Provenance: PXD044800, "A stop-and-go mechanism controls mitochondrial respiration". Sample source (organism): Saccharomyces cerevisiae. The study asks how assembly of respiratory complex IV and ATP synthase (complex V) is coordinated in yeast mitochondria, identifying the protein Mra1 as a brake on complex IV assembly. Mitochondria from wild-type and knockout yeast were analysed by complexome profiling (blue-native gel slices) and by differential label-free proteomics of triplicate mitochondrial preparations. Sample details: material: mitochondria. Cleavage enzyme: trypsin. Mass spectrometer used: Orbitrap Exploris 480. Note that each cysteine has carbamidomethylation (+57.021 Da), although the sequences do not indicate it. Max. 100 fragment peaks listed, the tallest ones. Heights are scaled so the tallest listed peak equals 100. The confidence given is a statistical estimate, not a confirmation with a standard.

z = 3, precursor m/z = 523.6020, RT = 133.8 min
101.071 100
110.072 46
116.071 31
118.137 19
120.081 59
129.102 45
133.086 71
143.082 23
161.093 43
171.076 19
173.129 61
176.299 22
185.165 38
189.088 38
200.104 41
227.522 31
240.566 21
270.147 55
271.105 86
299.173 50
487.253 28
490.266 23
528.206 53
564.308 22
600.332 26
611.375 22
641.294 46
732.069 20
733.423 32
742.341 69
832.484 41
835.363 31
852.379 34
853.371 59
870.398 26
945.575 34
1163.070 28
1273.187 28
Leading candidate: STVAQLVQTLEQHD (prob. 99%)
Mods: none | Calculated monoisotopic mass: 1567.7842 Da | Matched intensity: 52% | Cleavages seen: 8 of 13 | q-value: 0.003 | Protein: ATP synthase subunit alpha, mitochondrial (ATP1, P07251) | Residues: 248-261 | Peptide ends: one end was not made by the enzyme | Stretches of unproven order: S1-T2, V3-Q5, E11-Q12, H13-D14
Marked peaks: Q immonium at 101.071 | y_2 at 271.105 | y_6 at 742.341 | y_7-NH3 at 853.371 | b_3-H2O at 270.147 | y_4 at 528.206 | int(VAQ) at 299.173 | H immonium at 110.072 | y_5 at 641.294 | a_2 at 161.093 | int(AQ) at 200.104 | b_2 at 189.088 | b_5 at 487.253 | y_7 at 870.398 | b_6 at 600.332 | b_2-H2O at 171.076